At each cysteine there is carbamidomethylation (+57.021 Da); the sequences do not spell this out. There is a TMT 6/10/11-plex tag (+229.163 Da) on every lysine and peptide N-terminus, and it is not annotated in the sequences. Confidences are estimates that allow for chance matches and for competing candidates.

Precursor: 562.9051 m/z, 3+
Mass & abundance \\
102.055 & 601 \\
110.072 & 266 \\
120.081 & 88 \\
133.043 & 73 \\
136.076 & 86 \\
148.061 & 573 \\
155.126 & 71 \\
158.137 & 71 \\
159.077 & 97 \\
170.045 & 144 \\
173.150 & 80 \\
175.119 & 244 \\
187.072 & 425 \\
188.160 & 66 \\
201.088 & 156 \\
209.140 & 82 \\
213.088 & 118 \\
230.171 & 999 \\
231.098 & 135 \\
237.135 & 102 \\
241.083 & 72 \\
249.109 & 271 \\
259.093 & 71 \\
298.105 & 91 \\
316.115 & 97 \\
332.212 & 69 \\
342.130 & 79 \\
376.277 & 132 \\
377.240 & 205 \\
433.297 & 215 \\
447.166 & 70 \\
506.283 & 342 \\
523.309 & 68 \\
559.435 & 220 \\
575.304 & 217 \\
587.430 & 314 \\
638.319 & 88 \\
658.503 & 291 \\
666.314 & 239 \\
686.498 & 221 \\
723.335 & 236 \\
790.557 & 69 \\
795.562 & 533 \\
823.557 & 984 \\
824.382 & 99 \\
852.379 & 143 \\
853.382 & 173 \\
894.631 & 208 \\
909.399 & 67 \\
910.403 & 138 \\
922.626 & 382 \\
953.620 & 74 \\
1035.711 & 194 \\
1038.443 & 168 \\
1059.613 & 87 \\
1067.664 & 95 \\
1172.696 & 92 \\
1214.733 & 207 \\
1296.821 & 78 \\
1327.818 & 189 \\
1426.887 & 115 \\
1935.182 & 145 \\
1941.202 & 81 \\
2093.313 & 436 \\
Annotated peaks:
- y1 +E, 148.061
- y2 +T, 249.109
- b1 +F, 377.240
- b2 +E, 506.283
- b3 +C, 666.314
- b4 +G, 723.335
- b5 +E, 852.379
- b6 +G, 909.399
- b7 +E, 1038.443
- y2-H2O, 231.098
- a3, 638.319
- a5, 824.382
- Imm-E, 102.055
- Imm-F, 120.081
- Imm-C(cam), 133.043
- tag ion, 230.171
Sequences that fit: {"FECGEGEEAAETE": "99%"}
PTMs: only the fixed ones; Calculated mass: 1685.6930 Da; Cleavages seen: 9 of 12; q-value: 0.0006; Organism: Homo sapiens; Precursor neutral mass: 1685.693 Da; Stretches of unproven order: E8-E11

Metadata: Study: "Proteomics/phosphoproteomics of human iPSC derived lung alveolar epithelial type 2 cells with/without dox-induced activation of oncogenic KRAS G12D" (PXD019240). Organism of origin: Homo sapiens. Sample conditions: strain: iPSC line with NKX2-1 GFP and SFTPC tdTomato reporters; material: iPSC-derived alveolar epithelial type 2 cells; genotype: doxycycline-inducible KRAS G12D in AAVS1; extract: whole proteome; tmt mix: doxycycline vs vehicle. Protease used: trypsin. Analysis was carried out on Q Exactive HF-X. The software merged each recognised isotope cluster into one peak at charge 1.